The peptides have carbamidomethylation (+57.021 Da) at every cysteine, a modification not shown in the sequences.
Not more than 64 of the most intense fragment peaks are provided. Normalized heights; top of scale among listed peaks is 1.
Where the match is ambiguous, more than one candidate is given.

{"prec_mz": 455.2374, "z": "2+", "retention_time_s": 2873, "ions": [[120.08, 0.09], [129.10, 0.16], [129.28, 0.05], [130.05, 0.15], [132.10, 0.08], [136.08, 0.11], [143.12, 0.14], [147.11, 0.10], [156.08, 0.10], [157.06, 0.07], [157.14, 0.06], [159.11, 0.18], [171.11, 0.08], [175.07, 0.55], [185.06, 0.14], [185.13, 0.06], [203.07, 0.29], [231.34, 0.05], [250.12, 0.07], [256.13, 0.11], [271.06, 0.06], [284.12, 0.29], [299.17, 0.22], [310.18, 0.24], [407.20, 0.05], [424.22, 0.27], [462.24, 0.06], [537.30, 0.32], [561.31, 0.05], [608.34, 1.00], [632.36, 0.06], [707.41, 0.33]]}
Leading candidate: DSVALNYK (almost certain, 99%)
Modifications: none
Elemental formula: C40H64N10O14
Calculated mass: 908.4603 Da
Share of listed intensity explained: 80%
Bond coverage: 6 of 7
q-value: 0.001
Protein: Polysaccharide lyase 14 domain-containing protein (BV898_19089, A0A9X6NI21)
Protein's organism: Hypsibius exemplaris
Measured neutral mass: 908.460 Da
Order not shown by the fragments: D1-S2
Peak identities: 608.34 y5, 175.07 a2, 707.41 y6, 537.30 y4, 284.12 b3-H2O, 203.07 b2, 424.22 y3, 310.18 y2, 299.17 int. ALN, 129.10 y1-H2O, 185.06 b2-H2O, 143.12 int. VA-CO, 136.08 imm. Y, 147.11 y1, 171.11 int. VA, 185.13 int. AL, 462.24 int. ALNY, 157.14 int. AL-CO, 407.20 y3-NH3

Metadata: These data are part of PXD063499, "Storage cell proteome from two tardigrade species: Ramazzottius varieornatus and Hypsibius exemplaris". Organisms in this study: Ramazzottius varieornatus and Hypsibius exemplaris. Sample conditions: material: storage cells; treatment: starved 48 h. Enzyme: trypsin. Mass spectrometer Orbitrap Exploris 480, fragmentation HCD.